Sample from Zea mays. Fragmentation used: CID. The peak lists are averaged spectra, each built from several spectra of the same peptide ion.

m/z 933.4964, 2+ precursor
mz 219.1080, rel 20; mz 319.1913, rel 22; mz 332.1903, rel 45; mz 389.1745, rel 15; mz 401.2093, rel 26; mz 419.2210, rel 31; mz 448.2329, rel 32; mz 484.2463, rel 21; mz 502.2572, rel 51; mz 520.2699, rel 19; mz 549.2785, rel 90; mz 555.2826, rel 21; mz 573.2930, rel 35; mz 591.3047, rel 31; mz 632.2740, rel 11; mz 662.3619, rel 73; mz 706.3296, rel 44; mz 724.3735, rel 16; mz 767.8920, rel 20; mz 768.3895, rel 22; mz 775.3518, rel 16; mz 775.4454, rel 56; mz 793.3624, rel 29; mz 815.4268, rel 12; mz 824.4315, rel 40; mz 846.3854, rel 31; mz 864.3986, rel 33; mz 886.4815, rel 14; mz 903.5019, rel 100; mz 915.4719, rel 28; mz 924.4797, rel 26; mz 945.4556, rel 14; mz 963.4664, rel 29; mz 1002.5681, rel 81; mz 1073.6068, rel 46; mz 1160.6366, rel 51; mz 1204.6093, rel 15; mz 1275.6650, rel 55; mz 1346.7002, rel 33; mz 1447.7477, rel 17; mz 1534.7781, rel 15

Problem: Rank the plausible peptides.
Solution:
1) AFLSTADSAVQLLTEATK (0.99)

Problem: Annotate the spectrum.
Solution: 219.1080 -> b2; 319.1913 -> y3; 332.1903 -> b3; 401.2093 -> b4-H2O; 419.2210 -> b4; 448.2329 -> y4; 502.2572 -> b5-H2O; 520.2699 -> b5; 549.2785 -> y5; 573.2930 -> b6-H2O; 591.3047 -> b6; 662.3619 -> y6; 706.3296 -> b7; 724.3735 -> y14++; 767.8920 -> y15++; 768.3895 -> y15++ isotope; 775.3518 -> b8-H2O; 775.4454 -> y7; 793.3624 -> b8; 815.4268 -> y16-H2O++; 824.4315 -> y16++; 846.3854 -> b9-H2O; 864.3986 -> b9; 886.4815 -> y8-NH3; 903.5019 -> y8; 924.4797 -> precursor-H2O++; 945.4556 -> b10-H2O; 963.4664 -> b10; 1002.5681 -> y9; 1073.6068 -> y10; 1160.6366 -> y11; 1204.6093 -> b12; 1275.6650 -> y12; 1346.7002 -> y13; 1447.7477 -> y14; 1534.7781 -> y15